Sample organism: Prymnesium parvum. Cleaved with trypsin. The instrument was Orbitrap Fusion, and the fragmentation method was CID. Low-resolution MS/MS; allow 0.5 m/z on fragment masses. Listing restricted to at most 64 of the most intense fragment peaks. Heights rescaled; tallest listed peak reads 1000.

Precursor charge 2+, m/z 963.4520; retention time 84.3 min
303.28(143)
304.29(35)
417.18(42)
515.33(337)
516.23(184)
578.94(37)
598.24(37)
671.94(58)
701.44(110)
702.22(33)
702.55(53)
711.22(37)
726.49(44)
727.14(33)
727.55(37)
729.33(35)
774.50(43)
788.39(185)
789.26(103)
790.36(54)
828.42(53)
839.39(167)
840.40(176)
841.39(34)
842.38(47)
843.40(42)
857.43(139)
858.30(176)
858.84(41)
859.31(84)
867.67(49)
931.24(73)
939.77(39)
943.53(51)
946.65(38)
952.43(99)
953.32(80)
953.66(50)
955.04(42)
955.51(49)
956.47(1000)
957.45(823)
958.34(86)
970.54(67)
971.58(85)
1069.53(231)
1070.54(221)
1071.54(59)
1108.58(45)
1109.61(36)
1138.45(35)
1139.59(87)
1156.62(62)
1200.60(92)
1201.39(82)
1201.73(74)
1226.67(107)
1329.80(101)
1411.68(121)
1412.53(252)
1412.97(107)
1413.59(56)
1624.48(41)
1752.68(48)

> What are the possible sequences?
{"SAIYYQMLPASGEPDQR": "99%"}

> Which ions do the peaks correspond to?
303.28 = y(2); 417.18 = b(4)-H2O; 515.33 = y(4); 598.24 = b(5); 701.44 = y(6); 726.49 = b(6); 788.39 = y(7); 789.26 = y(7) M+1; 839.39 = b(7)-H2O; 840.40 = b(7)-NH3; 842.38 = y(8)-NH3; 857.43 = b(7); 952.43 = b(8)-H2O; 956.47 = y(9); 970.54 = b(8); 1069.53 = y(10); 1138.45 = b(10); 1200.60 = y(11); 1411.68 = b(13)

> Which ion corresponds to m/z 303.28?
The peak at m/z 303.28 comes from y(2), that is, the last 2 residues (QR), charge 1+.

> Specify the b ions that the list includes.
b5, b6, b7, b8, b10 and b13.